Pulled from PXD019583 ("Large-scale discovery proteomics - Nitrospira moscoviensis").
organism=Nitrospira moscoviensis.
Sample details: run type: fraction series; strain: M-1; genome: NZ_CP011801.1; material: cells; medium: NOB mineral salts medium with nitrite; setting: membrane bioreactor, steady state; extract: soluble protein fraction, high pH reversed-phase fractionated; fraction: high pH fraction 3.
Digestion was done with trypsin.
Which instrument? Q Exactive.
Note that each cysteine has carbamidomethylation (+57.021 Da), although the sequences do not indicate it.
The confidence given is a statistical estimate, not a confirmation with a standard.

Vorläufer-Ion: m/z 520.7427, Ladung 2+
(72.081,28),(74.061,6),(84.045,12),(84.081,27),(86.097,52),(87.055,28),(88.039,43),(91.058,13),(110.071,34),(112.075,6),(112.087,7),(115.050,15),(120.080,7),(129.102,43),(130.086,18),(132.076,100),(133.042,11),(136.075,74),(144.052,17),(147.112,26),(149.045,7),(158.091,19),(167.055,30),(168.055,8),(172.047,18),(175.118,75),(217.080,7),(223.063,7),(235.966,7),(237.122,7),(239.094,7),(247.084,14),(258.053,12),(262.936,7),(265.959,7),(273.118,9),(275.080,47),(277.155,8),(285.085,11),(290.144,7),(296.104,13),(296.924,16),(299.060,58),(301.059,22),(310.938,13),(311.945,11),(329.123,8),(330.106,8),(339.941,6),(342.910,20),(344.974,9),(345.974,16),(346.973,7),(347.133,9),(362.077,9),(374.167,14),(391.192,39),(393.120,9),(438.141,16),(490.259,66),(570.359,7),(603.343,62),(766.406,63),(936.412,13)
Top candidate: NCYLVTDR
Estimated confidence: confident
Chemical formula: C43H69N13O15S | Calculated mass: 1039.4757 Da | Matched intensity: 51% | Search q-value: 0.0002 | Species: Nitrospira moscoviensis | Neutral mass: 1039.471 Da | Residues whose order the peaks leave open: N1-C2
Fragment ions:
- 175.12: y1+
- 136.08: Y immonium
- 490.26: y4+
- 766.41: y6+
- 603.34: y5+
- 86.10: L/I immonium
- 275.08: b2+
- 88.04: D immonium
- 391.19: y3+
- 87.06: a1+
- 72.08: V immonium
- 158.09: y1-NH3+
- 438.14: b3+
- 374.17: y3-NH3+
- 247.08: a2+
- 258.05: b2-NH3+
- 133.04: C(cam) immonium
- 273.12: y2-NH3+
- 277.16: internal YL
- 237.12: y4-NH3++
- 112.09: R-NH3 immonium
- 290.14: y2+
- 217.08: internal TD
- 74.06: T immonium